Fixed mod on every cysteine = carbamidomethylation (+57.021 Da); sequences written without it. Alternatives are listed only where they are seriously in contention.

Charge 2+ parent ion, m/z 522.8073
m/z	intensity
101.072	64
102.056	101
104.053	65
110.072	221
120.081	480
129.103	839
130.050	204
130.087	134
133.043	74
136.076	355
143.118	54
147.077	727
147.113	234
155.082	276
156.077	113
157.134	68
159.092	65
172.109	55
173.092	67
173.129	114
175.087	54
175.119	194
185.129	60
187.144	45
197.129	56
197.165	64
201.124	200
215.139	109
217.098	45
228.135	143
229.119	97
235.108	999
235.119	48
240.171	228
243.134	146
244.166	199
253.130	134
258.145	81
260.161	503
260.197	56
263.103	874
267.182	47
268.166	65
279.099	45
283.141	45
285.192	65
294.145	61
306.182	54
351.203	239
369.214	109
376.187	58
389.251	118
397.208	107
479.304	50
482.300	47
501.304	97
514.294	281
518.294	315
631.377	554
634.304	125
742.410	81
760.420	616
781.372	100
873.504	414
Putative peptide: KIGDLETLR
Assignment confidence: moderate
Fragment assignments: 631.377: y5 | 518.294: y4 | 514.294: precursor-NH3^2 | 175.119: y1 | 389.251: y3 | 397.208: b4-NH3 | 102.056: immonium E

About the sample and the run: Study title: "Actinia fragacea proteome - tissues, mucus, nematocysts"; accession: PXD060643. organism=Actinia fragacea. Recorded for this sample: extract: SDT buffer protein extract, trypsin digest. Protease for the digest: trypsin. Instrument: Q Exactive HF (fragmentation by HCD).